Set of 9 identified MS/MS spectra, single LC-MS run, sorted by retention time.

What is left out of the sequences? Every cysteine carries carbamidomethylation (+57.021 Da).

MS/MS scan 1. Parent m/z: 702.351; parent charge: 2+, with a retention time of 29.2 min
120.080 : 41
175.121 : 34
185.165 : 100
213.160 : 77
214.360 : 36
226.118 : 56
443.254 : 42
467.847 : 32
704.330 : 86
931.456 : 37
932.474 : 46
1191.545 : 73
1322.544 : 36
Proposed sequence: LVEMNLSANQER
Posterior probability: 90%
Chemical formula: C57H98N18O21S; Cleavages seen: 4 of 11; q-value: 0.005; Species: Olea europaea
Labelled peaks: y1 (175.121), a2 (185.165), b2 (213.160), y6 (704.330), y8 (931.456), y10 (1191.545)

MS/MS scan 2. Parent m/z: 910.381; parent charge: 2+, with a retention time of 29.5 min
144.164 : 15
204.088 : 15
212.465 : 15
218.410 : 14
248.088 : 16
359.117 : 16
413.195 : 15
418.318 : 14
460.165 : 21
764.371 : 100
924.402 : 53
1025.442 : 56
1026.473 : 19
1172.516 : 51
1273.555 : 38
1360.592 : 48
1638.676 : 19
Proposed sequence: DDQTSTFTCPGGTNYR
Posterior probability: 90%
Chemical formula: C74H110N22O30S; Cleavages seen: 7 of 15; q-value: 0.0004
Labelled peaks: b3 (359.117), b4 (460.165), y7 (764.371), y8 (924.402), y9 (1025.442), y10 (1172.516), y11 (1273.555), y12 (1360.592)

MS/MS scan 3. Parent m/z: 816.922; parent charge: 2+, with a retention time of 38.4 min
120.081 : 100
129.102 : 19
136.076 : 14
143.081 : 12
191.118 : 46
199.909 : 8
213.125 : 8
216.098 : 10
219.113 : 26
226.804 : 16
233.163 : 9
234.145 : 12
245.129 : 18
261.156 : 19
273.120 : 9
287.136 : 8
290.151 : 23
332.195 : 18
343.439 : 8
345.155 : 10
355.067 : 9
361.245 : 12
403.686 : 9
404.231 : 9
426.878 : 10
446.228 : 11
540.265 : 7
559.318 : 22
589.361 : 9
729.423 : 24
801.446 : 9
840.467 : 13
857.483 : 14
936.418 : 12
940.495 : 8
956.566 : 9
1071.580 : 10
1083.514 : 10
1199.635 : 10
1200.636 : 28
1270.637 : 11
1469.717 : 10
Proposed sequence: AFSGAGADVQGILNANK
Posterior probability: 99%
Chemical formula: C70H113N21O24; Cleavages seen: 10 of 16; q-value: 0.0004; Species: Olea europaea
Labelled peaks: imm F (120.081), y1-H2O (129.102), a2 (191.118), internal SGA (216.098), b2 (219.113), y2 (261.156), internal SGAG (273.120), y3 (332.195), b4-H2O (345.155), y4 (446.228), y5 (559.318), y7 (729.423), y8-NH3 (840.467), y8 (857.483), y9 (956.566), y10 (1071.580), y12 (1199.635), b16-NH3 (1469.717)

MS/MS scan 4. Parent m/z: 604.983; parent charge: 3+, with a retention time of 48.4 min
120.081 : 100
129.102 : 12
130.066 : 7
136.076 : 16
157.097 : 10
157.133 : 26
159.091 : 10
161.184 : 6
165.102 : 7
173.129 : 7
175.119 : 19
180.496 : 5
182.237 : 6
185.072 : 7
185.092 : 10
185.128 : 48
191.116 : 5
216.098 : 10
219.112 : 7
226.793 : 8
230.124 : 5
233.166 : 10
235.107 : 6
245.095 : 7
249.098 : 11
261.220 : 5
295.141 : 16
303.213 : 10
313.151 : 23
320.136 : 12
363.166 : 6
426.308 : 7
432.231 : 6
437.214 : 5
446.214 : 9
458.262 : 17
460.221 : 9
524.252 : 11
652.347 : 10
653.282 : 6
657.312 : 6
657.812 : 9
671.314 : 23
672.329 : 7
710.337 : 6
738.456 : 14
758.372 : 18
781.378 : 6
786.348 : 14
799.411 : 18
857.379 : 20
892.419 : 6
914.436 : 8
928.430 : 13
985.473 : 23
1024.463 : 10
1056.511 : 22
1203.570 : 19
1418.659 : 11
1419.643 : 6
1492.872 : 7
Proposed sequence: IALPSQFAADFSFDRK
Posterior probability: 99%
Chemical formula: C84H125N21O24; Cleavages seen: 10 of 15; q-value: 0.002; Species: Olea europaea
Labelled peaks: imm F (120.081), y1-H2O (129.102), internal PS-CO (157.097), a2 (157.133), internal PS (185.092), b2 (185.128), internal FA-CO (191.116), internal SQ (216.098), internal FA (219.112), internal FS (235.107), internal PSQ-H2O (295.141), y2 (303.213), internal PSQ (313.151), internal SQF (363.166), internal PSQF (460.221), y5 (652.347), y11-H2O++ (657.312), y11-NH3++ (657.812), y13++ (758.372), y6 (799.411), y7 (914.436), y8 (985.473), y9 (1056.511), y10 (1203.570), y12 (1418.659)

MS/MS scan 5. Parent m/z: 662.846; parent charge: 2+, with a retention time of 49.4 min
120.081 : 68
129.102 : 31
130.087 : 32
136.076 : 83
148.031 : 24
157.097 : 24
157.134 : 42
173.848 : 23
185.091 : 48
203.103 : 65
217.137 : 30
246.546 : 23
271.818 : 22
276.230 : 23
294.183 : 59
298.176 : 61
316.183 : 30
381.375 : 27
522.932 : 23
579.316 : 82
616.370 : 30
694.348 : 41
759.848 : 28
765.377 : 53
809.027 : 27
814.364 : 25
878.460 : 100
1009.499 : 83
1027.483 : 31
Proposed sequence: TTIMLADLGDFK
Posterior probability: 99%
Chemical formula: C59H97N13O19S; Cleavages seen: 7 of 11; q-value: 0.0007
Labelled peaks: imm F (120.081), y1-H2O (129.102), y1-NH3 (130.087), b2-H2O (185.091), b2 (203.103), y2 (294.183), b3-H2O (298.176), b3 (316.183), y5 (579.316), y6 (694.348), y7 (765.377), y8 (878.460), y9 (1009.499)

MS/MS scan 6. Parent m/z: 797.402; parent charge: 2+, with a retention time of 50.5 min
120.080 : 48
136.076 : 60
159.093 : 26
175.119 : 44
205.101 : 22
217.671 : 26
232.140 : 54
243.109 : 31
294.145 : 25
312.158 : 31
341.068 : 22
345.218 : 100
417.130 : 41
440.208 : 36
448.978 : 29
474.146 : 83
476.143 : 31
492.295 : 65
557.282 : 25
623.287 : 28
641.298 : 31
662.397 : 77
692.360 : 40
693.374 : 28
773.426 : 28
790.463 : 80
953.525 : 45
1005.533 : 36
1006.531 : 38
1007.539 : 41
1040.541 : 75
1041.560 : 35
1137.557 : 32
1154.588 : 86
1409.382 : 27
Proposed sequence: [-17.0265]-QTVQNSYQGLFLGR
Posterior probability: 99%
Chemical formula: C71H108N20O22; Cleavages seen: 10 of 13; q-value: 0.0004
Labelled peaks: imm F (120.080), imm Y (136.076), y1 (175.119), y2 (232.140), internal QN (243.109), b3-H2O (294.145), b3 (312.158), y3 (345.218), b4 (440.208), y4 (492.295), b6-H2O (623.287), b6 (641.298), y6 (662.397), y7-NH3 (773.426), y7 (790.463), y8 (953.525), y9 (1040.541), y10-NH3 (1137.557), y10 (1154.588)

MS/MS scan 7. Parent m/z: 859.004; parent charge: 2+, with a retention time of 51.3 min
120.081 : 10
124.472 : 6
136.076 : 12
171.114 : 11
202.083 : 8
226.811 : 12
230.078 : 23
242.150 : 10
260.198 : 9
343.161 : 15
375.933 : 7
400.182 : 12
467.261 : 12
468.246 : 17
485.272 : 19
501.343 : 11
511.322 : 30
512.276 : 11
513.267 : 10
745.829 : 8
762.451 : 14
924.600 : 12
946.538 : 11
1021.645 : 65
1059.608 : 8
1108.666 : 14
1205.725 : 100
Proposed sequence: VANNLPSPPQVVQLLK
Posterior probability: 90%
Chemical formula: C78H133N21O22; Cleavages seen: 7 of 15; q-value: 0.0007
Labelled peaks: b2 (171.114), internal QL (242.150), y2 (260.198), y4 (501.343), y9++ (511.322), b5 (512.276), y8 (924.600), y9 (1021.645), y10 (1108.666), y11 (1205.725)

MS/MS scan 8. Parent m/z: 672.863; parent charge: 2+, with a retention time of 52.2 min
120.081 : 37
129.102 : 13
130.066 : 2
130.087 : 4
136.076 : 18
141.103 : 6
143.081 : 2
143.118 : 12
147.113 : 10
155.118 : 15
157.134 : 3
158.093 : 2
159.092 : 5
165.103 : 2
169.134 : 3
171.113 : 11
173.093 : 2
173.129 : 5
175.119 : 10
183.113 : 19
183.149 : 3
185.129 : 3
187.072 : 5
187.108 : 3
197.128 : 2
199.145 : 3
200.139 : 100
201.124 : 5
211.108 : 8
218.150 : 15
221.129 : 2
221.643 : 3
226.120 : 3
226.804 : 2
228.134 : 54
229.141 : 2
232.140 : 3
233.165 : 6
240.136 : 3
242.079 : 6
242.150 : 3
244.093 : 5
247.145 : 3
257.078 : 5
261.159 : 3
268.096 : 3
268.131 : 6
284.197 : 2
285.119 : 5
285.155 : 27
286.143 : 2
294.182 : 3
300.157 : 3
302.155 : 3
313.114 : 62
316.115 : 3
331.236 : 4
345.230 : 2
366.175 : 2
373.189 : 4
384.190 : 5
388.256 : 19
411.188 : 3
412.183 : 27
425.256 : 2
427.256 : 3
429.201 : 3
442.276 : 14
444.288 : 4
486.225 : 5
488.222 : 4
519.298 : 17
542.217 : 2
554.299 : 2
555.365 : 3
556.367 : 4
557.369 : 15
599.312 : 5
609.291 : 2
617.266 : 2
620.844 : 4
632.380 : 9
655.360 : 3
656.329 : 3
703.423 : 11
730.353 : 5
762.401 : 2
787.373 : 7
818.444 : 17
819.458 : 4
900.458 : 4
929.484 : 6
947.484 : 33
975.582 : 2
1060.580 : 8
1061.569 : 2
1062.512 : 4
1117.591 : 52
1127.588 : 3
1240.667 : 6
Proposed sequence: NLGLEDALMGIAK
Posterior probability: 99%
Chemical formula: C58H101N15O19S; Cleavages seen: 11 of 12; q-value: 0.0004; Species: Olea europaea
Labelled peaks: y1-H2O (129.102), y1-NH3 (130.087), internal LG-CO (143.118), y1 (147.113), internal AL-CO (157.134), internal LG (171.113), internal AL (185.129), internal DA (187.072), a2 (200.139), y2-NH3 (201.124), b2-NH3 (211.108), y2 (218.150), b2 (228.134), internal GIA (242.150), b3-NH3 (268.131), internal LGL (284.197), b3 (285.155), internal GLE (300.157), internal LMG (302.155), internal EDA (316.115), y3 (331.236), internal ALMG (373.189), y4 (388.256), internal LEDA (429.201), y5 (519.298), y6 (632.380), y7 (703.423), y8 (818.444), y9-H2O (929.484), y9 (947.484), y10 (1060.580), y11 (1117.591), b11 (1127.588)

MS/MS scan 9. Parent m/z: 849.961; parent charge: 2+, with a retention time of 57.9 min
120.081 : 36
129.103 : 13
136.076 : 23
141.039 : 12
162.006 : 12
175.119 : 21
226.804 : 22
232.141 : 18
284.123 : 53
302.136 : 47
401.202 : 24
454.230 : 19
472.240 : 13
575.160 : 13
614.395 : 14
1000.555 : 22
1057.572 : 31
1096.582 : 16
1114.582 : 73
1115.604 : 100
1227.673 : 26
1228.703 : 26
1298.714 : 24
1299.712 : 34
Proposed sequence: DSVVALGGPSWSVVLGR
Posterior probability: 99%
Chemical formula: C76H123N21O23; Cleavages seen: 8 of 16; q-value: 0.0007; Species: Olea europaea
Labelled peaks: y1 (175.119), y2 (232.141), b3-H2O (284.123), b3 (302.136), b4 (401.202), b5-H2O (454.230), b5 (472.240), y9 (1000.555), y10 (1057.572), y11-H2O (1096.582), y11 (1114.582), y12 (1227.673), y13 (1298.714), y13 isotope (1299.712)

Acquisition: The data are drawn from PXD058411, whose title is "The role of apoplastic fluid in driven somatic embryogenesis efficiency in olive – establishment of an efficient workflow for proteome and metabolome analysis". Sample species: Olea europaea subsp. europaea. Experimental condition: strain: cultivar Galega vulgar, embryogenic line; material: conditioned culture medium (secretome). Digestion: trypsin. MS instrument: Orbitrap Exploris 240.